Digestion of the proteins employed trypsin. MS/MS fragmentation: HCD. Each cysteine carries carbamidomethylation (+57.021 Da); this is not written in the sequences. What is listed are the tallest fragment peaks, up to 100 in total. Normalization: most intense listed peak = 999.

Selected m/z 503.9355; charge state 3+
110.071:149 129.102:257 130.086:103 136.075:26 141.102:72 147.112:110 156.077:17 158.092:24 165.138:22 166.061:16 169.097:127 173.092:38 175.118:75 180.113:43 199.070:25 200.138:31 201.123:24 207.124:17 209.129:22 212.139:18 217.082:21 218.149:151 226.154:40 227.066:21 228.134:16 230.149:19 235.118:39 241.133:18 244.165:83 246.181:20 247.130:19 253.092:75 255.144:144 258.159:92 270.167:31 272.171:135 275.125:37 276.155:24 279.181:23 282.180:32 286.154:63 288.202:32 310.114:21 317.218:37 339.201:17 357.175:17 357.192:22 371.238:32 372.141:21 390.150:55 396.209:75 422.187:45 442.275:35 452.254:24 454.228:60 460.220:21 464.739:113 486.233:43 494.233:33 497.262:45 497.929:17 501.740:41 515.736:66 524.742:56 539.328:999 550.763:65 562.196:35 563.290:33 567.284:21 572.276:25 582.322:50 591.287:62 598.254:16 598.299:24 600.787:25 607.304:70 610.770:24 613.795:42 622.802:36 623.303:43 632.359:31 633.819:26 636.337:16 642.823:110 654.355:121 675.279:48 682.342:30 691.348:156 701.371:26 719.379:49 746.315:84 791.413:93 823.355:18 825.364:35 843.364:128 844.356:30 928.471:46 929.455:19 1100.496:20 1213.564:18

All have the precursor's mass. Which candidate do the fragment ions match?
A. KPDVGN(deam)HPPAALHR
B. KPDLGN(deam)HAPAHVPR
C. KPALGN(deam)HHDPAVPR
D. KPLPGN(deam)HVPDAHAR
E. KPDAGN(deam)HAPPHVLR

C.

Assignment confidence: confident
Fragment ions: 539.328 = y5, 691.348 = y13^2, 110.071 = H immonium, 255.144 = y2-17, 272.171 = y2, 169.097 = int PA, 654.355 = y6, 464.739 = y8^2, 642.823 = y12^2, 791.413 = y7, 396.209 = y7^2, 175.118 = y1, 253.092 = int N(deam)H, 141.102 = int PA-28, 607.304 = y11^2, 550.763 = y10^2, 591.287 = int PALGN(deam)H, 454.228 = int PALGN(deam), 390.150 = int N(deam)HH, 582.322 = b6, 719.379 = b7, 928.471 = y8, 486.233 = b9^2, 226.154 = b2, 275.125 = int HH, 442.275 = y4, 282.180 = int PAL, 371.238 = y3, 270.167 = y5^2, 682.342 = y13-18^2, 701.371 = b7-18, 633.819 = y12-18^2, 158.092 = y1-17, 598.299 = y11-18^2, 279.181 = b3-18, 209.129 = b2-17, 310.114 = int GN(deam)H, 247.130 = int HH-28, 339.201 = int PALG, 497.929 = prec-18^3, 357.175 = int ALGN(deam), 636.337 = y6-18